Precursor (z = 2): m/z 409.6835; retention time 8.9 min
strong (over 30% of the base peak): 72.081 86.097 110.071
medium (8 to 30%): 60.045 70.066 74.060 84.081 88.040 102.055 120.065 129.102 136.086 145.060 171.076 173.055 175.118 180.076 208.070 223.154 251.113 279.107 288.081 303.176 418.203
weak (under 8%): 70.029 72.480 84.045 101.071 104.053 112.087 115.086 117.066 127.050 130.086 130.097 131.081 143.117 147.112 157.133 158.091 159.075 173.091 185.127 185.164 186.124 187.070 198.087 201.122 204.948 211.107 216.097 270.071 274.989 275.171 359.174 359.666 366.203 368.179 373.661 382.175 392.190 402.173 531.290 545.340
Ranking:
* DGDLDGAR	confident
Mass error: -5.1 ppm
Cleavages seen: 5 of 7
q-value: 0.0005
Precursor neutral mass: 817.352 Da
Matched peaks: 175.12: y1+ +R | 303.18: y3+ +GA | 418.20: y4+ +D | 531.29: y5+ +L | 173.06: b2+ +DG | 288.08: b3+ +D | 158.09: y1-NH3+ | 270.07: b3-H2O+ | 88.04: a1+ | 145.06: a2+ | 86.10: immonium L/I | 112.09: immonium R-NH3

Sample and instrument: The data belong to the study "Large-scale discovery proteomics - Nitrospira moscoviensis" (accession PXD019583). The sample is from Nitrospira moscoviensis. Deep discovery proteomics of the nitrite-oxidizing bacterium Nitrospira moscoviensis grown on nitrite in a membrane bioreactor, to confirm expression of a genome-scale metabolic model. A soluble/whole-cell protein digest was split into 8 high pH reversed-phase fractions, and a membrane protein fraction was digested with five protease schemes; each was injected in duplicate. Experimental condition: run type: fraction series; strain: M-1; genome: NZ_CP011801.1; material: cells; medium: NOB mineral salts medium with nitrite; setting: membrane bioreactor, steady state; extract: soluble protein fraction, high pH reversed-phase fractionated; fraction: high pH fraction 1. Enzyme: trypsin. MS used: Q Exactive.